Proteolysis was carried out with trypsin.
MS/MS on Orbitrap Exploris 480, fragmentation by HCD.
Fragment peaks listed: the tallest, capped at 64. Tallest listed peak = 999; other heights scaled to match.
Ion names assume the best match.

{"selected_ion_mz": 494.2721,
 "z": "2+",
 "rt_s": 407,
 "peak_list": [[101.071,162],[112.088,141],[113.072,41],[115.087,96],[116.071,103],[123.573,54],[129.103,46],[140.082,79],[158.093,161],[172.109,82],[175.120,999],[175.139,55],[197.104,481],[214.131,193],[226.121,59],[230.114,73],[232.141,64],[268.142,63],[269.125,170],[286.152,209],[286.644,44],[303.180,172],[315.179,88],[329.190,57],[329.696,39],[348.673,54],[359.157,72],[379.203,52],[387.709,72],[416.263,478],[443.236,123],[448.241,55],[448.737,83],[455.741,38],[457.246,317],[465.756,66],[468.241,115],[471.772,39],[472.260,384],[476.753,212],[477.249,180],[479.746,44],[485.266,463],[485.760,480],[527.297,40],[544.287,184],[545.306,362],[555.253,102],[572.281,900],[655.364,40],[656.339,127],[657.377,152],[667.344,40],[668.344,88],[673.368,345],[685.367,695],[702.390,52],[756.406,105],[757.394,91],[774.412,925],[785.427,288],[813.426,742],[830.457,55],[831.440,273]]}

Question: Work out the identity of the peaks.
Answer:
mz,ion
101.07,imm(Q)
112.09,imm(R-NH3)
158.09,y1-NH3
175.12,y1
197.10,b2-NH3
214.13,b2
230.11,TQ internal
286.15,y2-NH3
286.64,b5++
303.18,y2
315.18,b3
359.16,TQE internal
387.71,y6++
416.26,y3
443.24,b4
457.25,y7-NH3++
485.27,prec-H2O++
485.76,prec-NH3++
527.30,y4-H2O
544.29,a5
545.31,y4
555.25,b5-NH3
572.28,b5
656.34,y5-NH3
668.34,b6-NH3
673.37,y5
685.37,b6
756.41,y6-H2O
757.39,y6-NH3
774.41,y6
785.43,a7
813.43,b7

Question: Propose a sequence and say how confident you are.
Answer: GRTQEIQR - 99%

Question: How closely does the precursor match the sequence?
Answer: The computed m/z is 494.2701; the error is therefore +4.0 ppm.

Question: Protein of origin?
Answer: Ribonuclease PH (rph, A0A1M6IZS8, Desulfofundulus thermosubterraneus), residues 84 to 91.

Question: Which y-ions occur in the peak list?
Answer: y1, y2, y3, y4, y5 and y6.

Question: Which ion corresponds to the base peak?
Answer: The peak at m/z 175.120 is assigned to y1, which represents the last residue (R), charge 1+.